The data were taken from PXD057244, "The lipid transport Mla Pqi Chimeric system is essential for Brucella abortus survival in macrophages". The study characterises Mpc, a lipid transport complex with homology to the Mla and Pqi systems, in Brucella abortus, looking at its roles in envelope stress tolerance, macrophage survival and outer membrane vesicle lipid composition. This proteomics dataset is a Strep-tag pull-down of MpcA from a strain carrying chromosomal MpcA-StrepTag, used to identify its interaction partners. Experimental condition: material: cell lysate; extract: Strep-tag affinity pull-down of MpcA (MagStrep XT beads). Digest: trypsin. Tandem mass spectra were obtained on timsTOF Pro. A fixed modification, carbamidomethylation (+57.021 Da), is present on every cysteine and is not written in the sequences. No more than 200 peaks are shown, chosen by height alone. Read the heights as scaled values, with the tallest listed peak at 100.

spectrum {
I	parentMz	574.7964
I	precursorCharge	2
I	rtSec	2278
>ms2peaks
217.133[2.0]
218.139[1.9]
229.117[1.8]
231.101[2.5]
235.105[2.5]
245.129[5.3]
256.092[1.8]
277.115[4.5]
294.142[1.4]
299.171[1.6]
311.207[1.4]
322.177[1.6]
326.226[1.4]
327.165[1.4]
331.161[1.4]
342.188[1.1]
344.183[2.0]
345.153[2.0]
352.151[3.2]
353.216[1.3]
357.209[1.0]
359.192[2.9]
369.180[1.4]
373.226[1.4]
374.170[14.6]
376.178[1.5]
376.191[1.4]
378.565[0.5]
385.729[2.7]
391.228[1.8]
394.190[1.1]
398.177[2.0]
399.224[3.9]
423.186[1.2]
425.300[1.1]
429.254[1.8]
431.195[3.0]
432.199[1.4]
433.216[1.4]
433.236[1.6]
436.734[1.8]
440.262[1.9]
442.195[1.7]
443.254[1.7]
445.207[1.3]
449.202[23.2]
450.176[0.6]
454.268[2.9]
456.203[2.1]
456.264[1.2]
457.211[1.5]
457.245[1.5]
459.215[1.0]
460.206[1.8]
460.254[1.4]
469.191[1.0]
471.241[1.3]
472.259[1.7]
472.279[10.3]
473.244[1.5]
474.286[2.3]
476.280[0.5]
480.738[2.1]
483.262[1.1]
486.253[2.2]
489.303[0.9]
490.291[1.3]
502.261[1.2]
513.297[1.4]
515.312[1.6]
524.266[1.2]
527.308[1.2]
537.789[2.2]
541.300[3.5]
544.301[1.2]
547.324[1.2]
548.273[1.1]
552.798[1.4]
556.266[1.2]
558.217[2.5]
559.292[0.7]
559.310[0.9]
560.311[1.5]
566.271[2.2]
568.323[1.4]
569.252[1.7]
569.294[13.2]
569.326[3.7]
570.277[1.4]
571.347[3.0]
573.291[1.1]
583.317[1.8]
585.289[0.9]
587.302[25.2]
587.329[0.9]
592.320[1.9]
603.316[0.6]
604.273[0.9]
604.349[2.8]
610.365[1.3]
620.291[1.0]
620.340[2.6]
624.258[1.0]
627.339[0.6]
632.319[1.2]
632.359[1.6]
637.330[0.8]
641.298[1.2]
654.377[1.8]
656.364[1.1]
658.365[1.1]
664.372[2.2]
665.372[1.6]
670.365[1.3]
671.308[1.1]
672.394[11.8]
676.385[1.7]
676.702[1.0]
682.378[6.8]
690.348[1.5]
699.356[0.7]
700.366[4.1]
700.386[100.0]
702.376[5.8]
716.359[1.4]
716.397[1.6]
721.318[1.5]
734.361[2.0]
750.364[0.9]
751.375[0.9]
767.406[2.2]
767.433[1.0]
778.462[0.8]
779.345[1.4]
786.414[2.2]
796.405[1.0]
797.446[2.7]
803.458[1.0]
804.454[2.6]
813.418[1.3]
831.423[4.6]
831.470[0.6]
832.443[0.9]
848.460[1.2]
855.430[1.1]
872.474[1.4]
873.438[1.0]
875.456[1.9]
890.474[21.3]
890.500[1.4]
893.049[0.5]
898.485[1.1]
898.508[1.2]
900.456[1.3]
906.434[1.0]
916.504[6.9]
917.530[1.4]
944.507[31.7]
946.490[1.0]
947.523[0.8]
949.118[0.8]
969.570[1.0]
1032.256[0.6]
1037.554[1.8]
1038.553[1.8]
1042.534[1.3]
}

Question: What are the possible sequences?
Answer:
- KTEIDIPFEG 0.99

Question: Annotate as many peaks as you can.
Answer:
  352.151 y3 +FEG
  449.202 y4 +P
  359.192 b3 +KTE
  472.279 b4 +I
  587.302 b5 +D
  700.386 b6 +I
  797.446 b7 +P
  399.224 b7 2+
  944.507 b8 +F
  431.195 y4-H2O
  454.268 b4-H2O
  569.294 b5-H2O
  570.277 b5-NH3
  682.378 b6-H2O
  342.188 b6-NH3 2+
  559.310 a5
  672.394 a6
  217.133 internal PF-CO
  229.117 internal ID
  245.129 internal PF
  344.183 internal TEI
  374.170 internal PFE
  471.241 internal EIDI
  432.199 y4-H2O isotope

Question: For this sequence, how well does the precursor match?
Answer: By calculation the m/z is 574.7953, which means an error of +1.9 ppm.